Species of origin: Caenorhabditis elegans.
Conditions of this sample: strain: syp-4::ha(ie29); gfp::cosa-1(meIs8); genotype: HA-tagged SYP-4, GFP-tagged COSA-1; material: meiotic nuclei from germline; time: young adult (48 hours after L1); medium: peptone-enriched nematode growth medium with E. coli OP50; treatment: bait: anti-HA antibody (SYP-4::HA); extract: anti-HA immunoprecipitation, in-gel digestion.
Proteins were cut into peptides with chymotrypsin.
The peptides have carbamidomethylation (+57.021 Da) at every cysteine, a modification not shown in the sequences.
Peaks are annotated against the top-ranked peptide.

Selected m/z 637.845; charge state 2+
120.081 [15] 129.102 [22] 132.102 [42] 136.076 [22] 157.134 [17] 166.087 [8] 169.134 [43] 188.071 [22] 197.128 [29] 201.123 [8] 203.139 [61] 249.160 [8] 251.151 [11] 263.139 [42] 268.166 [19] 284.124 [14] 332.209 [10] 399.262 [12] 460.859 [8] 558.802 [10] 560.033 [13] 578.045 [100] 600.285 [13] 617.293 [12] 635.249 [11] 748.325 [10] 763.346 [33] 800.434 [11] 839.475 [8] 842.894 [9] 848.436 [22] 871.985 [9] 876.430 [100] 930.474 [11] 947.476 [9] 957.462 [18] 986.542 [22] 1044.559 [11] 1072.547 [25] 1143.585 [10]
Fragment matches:
m/z 132.102: y1 +L
m/z 203.139: y2 +A
m/z 399.262: y4 +PV
m/z 600.285: b6
m/z 763.346: b7 +Y
m/z 876.430: b8 +L
m/z 1072.547: b10 +PV
m/z 1143.585: b11 +A
m/z 848.436: a8
m/z 1044.559: a10
m/z 268.166: internal PVA
m/z 284.124: internal GPE
m/z 136.076: immonium Y
Call: KMGPEGYLPVAL (prob. 0.90)
PTMs: none; Elemental formula: C59H95N13O16S; Measured neutral mass: 1273.675 Da; Cleavage: one end was not made by the enzyme